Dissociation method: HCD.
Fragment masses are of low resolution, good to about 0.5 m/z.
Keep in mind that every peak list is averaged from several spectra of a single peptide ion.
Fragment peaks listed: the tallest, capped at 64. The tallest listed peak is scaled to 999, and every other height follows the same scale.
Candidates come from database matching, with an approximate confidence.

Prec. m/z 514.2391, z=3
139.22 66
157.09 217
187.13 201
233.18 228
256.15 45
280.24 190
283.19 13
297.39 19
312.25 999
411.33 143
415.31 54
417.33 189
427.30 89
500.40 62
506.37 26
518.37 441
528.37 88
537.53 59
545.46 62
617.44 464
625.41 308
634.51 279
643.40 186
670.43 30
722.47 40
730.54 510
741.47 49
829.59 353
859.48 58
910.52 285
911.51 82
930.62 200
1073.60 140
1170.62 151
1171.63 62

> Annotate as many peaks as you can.
y2 +HR = 312.25, y3 +D = 427.30, y5 +TP = 625.41, y8 +GID = 910.52, y9 +Y = 1073.60, y9++ = 537.53, y10 +P = 1170.62, y11++ +P = 634.51, b2 +AD = 187.13, y4-H2O = 506.37, y6-H2O = 722.47, y9-H2O++ = 528.37, b3-H2O = 256.15, b7-H2O = 670.43, b10-H2O++ = 500.40, y8 iso1 = 911.51, y10 iso1 = 1171.63

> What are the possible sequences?
ADSPPYGIDTPDHR (confidence 99%)

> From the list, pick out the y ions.
y2, y3, y5, y8, y9, y10 and y11.